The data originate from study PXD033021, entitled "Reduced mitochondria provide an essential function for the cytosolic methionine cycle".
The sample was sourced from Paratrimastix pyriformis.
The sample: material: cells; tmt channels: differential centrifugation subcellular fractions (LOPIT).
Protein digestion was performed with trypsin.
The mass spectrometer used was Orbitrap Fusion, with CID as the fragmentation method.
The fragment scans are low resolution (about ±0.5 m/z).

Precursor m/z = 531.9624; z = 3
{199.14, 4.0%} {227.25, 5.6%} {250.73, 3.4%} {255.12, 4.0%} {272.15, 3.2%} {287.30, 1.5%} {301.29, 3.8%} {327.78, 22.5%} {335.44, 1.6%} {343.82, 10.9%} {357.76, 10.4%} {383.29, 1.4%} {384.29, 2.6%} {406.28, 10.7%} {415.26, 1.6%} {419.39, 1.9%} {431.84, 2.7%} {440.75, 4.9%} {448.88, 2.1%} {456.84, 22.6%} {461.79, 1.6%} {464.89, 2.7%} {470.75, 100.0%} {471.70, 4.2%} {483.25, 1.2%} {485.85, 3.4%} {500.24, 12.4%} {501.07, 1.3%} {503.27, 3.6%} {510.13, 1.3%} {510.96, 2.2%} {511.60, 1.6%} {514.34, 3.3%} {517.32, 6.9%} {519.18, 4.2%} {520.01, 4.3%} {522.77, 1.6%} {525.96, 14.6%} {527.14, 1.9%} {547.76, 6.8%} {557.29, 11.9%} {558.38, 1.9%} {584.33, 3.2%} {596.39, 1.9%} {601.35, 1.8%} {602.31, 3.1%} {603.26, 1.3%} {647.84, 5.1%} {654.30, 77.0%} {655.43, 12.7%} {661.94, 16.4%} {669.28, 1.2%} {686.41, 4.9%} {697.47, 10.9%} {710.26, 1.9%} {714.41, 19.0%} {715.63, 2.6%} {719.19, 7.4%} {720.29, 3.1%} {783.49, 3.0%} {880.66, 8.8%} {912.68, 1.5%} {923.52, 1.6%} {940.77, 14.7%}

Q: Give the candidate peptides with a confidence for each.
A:
  (tmt)-RGTGLPEPGPMPR 0.99

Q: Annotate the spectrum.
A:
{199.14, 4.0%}[unassigned] {227.25, 5.6%}[unassigned] {250.73, 3.4%}[y4++] {255.12, 4.0%}[y2-NH3] {272.15, 3.2%}[y2] {287.30, 1.5%}[unassigned] {301.29, 3.8%}[b4++] {327.78, 22.5%}[y6++] {335.44, 1.6%}[unassigned] {343.82, 10.9%}[unassigned] {357.76, 10.4%}[b5++] {383.29, 1.4%}[unassigned] {384.29, 2.6%}[unassigned] {406.28, 10.7%}[b6++] {415.26, 1.6%}[unassigned] {419.39, 1.9%}[unassigned] {431.84, 2.7%}[unassigned] {440.75, 4.9%}[y8++] {448.88, 2.1%}[unassigned] {456.84, 22.6%}[unassigned] {461.79, 1.6%}[unassigned] {464.89, 2.7%}[unassigned] {470.75, 100.0%}[b7++] {471.70, 4.2%}[unassigned] {483.25, 1.2%}[unassigned] {485.85, 3.4%}[unassigned] {500.24, 12.4%}[y4] {501.07, 1.3%}[y4 isotope] {503.27, 3.6%}[unassigned] {510.13, 1.3%}[unassigned] {510.96, 2.2%}[unassigned] {511.60, 1.6%}[unassigned] {514.34, 3.3%}[unassigned] {517.32, 6.9%}[unassigned] {519.18, 4.2%}[unassigned] {520.01, 4.3%}[unassigned] {522.77, 1.6%}[unassigned] {525.96, 14.6%}[unassigned] {527.14, 1.9%}[unassigned] {547.76, 6.8%}[b9++] {557.29, 11.9%}[y5] {558.38, 1.9%}[y5 isotope] {584.33, 3.2%}[b4-NH3] {596.39, 1.9%}[unassigned] {601.35, 1.8%}[unassigned] {602.31, 3.1%}[unassigned] {603.26, 1.3%}[unassigned] {647.84, 5.1%}[unassigned] {654.30, 77.0%}[y6] {655.43, 12.7%}[y6 isotope] {661.94, 16.4%}[b11++] {669.28, 1.2%}[unassigned] {686.41, 4.9%}[a5] {697.47, 10.9%}[b5-NH3] {710.26, 1.9%}[unassigned] {714.41, 19.0%}[b5] {715.63, 2.6%}[unassigned] {719.19, 7.4%}[unassigned] {720.29, 3.1%}[unassigned] {783.49, 3.0%}[unassigned] {880.66, 8.8%}[unassigned] {912.68, 1.5%}[unassigned] {923.52, 1.6%}[unassigned] {940.77, 14.7%}[unassigned]

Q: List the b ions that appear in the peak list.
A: b4, b5, b6, b7, b9 and b11.

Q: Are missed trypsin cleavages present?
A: Missed cleavage count: 1; located after R1.